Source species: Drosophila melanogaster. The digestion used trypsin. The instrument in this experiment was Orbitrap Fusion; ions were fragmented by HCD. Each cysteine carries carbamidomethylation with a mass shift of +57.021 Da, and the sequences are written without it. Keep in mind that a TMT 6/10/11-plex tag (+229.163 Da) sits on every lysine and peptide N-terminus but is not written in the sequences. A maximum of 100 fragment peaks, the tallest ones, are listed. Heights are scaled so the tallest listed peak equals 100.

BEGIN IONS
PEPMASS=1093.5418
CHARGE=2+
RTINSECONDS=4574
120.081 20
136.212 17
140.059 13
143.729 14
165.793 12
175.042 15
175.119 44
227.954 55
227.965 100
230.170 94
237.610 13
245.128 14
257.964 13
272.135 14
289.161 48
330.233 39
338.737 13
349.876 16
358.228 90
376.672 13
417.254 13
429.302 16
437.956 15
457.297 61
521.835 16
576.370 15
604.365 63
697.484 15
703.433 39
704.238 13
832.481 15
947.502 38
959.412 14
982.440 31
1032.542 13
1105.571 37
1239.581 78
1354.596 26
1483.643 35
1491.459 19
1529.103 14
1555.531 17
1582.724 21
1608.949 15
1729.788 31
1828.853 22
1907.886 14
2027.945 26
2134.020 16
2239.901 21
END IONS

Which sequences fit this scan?
1. QVFVEDSAVFSCVAENR - 99%

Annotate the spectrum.
120.081: immonium F
175.119: y(1)
230.170: cleaved tag
272.135: y(2)-NH3
289.161: y(2)
330.233: a(1)
358.228: b(1)
429.302: a(2)
457.297: b(2)
576.370: a(3)
604.365: b(3)
703.433: b(4)
832.481: b(5)
947.502: b(6)
982.440: y(8)
1105.571: b(8)
1239.581: y(11)
1354.596: y(12)
1483.643: y(13)
1582.724: y(14)
1729.788: y(15)
1828.853: y(16)

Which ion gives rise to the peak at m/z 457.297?
Ion: b(2). m/z: 457.297. Corresponds to the first 2 residues (QV), charge 1+.